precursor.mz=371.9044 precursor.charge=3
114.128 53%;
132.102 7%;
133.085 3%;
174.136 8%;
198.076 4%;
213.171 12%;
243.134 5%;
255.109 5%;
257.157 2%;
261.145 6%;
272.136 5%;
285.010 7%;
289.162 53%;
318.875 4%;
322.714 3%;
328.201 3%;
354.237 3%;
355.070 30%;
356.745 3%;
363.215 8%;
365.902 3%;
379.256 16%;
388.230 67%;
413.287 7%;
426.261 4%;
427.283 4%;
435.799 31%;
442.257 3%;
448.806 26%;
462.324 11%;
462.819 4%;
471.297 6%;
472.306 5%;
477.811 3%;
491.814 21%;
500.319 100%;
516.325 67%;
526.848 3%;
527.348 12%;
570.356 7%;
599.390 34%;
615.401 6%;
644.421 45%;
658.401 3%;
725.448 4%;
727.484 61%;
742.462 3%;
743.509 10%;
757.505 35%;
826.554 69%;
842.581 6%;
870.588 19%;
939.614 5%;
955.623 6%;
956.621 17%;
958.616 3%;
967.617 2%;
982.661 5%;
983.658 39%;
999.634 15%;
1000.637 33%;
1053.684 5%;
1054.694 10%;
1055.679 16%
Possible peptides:
* DRVKKIIEL - near certain, 99%
Formula: C50H92N14O14; Calculated mass: 1112.6917 Da; Precursor error: -0.3 ppm; Explained intensity: 66%; Bond coverage: 8 of 8; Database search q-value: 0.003; Organism: Homo sapiens; Neutral mass: 1112.691 Da
Assigned peaks:
| m/z | ion |
|---|---|
| 132.102 | y1 |
| 261.145 | y2 |
| 743.509 | y6 |
| 471.297 | z4 |
| 599.390 | z5 |
| 727.484 | z6 |
| 826.554 | z7 |
| 982.661 | z8 |
| 272.136 | b2 |
| 427.283 | b7++ |
| 289.162 | c2 |
| 388.230 | c3 |
| 516.325 | c4 |
| 644.421 | c5 |
| 322.714 | c5++ |
| 757.505 | c6 |
| 379.256 | c6++ |
| 870.588 | c7 |
| 435.799 | c7++ |
| 999.634 | c8 |
| 500.319 | c8++ |
| 243.134 | y2-H2O |
| 983.658 | z8+H |
| 255.109 | b2-NH3 |
| 365.902 | prec-H2O+++ |

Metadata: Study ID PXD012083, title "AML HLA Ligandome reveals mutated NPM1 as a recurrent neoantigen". Sample from Homo sapiens. Conditions of this sample: clinical group: acute myeloid leukemia; extract: HLA-bound peptides (immunoprecipitation). Protease: none. Fragmentation = EThcD.